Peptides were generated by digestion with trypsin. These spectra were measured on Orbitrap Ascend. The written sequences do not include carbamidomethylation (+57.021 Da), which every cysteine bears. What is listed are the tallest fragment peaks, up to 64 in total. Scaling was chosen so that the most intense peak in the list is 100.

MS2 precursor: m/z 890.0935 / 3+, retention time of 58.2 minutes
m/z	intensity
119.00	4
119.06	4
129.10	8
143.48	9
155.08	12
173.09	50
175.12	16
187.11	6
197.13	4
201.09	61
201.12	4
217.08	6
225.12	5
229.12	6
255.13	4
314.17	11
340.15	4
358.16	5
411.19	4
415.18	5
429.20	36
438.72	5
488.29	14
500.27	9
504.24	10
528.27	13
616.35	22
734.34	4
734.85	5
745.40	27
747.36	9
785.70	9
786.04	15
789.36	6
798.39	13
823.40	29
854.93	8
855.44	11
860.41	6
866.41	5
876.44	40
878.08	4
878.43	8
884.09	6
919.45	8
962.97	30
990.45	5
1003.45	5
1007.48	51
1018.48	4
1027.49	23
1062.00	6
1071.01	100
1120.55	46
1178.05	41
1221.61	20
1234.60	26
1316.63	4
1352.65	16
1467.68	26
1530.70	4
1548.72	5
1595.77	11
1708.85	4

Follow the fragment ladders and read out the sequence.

Neutral precursor mass: 2667.259 Da, from m/z 890.0935 at charge 3+.

Starting from water plus a proton (19.018), the y series reads from the C-terminus:
y1 175.12: +156.10 = R
y ion 488.29: +313.17 = a stretch that the mass alone does not identify
y ion 616.35: +128.06 = Q
y ion 745.40: +129.05 = E
y ion 876.44: +131.04 = M
y ion 1007.48: +131.04 = M
y ion 1221.61: +214.13 = a gap that may be L/I + T (this step gives no order)
y ion 1352.65: +131.04 = M
y ion 1467.68: +115.03 = D
y ion 1595.77: +128.09 = K
y ion 1708.85: +113.08 = L/I
Last y -> MH+ (whole peptide): 959.42 = a stretch that the mass alone does not identify

From the N-terminus, the b series, with one proton (1.007) as its origin:
b2 201.09: +200.08 = a gap that may be A + E (this step gives no order)
b3 314.17: +113.08 = L/I
b4 429.20: +115.03 = D
b5 528.27: +99.07 = V
b ion 1316.63: +788.36 = a stretch that the mass alone does not identify
b ion 1548.72: +232.09 = a gap that may be M + T (this step gives no order)

Across the two ladders, b 528.27 to the complement of y 1708.85: 432.15 = a stretch that the mass alone does not identify
Across the two ladders, b 1548.72 to the complement of y 1221.61: 101.06 = T
Across the two ladders, b 1548.72 to the complement of y 1007.48: 113.07 = L/I

Reading, N- to C-terminus: <gap 200.08>LDV<gap 432.15>LKDMTLMMEQ<gap 313.17>R (unresolved stretches are given as masses). L = Leu or Ile.

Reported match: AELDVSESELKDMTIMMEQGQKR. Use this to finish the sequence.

AE accounts for the 200.08 gap (calc. 200.080).
SESE accounts for the 432.15 gap (calc. 432.149).
GQK accounts for the 313.17 gap (calc. 313.175).
Its calculated mass is 2667.255 Da, and the precursor gives 2667.259.

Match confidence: firm
What each peak is: y1 at 175.12; y4 at 488.29; y5 at 616.35; y6 at 745.40; y7 at 876.44; y7++ at 438.72; y8 at 1007.48; y8++ at 504.24; y10 at 1221.61; y11 at 1352.65; y12 at 1467.68; y12++ at 734.34; y13 at 1595.77; y13++ at 798.39; y14 at 1708.85; y14++ at 854.93; y15++ at 919.45; y16++ at 962.97; y17++ at 1027.49; y18++ at 1071.01; y20++ at 1178.05; y20+++ at 785.70; y21++ at 1234.60; y21+++ at 823.40; b2 at 201.09; b3 at 314.17; b4 at 429.20; b5 at 528.27; b12 at 1316.63; b14 at 1548.72; y8-NH3 at 990.45; y17-H2O++ at 1018.48; y18-H2O++ at 1062.00; b4-H2O at 411.19; b14-H2O at 1530.70; a2 at 173.09; a5 at 500.27; p-H2O+++ at 884.09; internal-VS at 187.11; internal-LD-CO at 201.12; internal-SE at 217.08; internal-LD at 229.12; internal-ELD-H2O at 340.15; internal-ELD at 358.16; y12++ isotope at 734.85; y20+++ isotope at 786.04; y14++ isotope at 855.44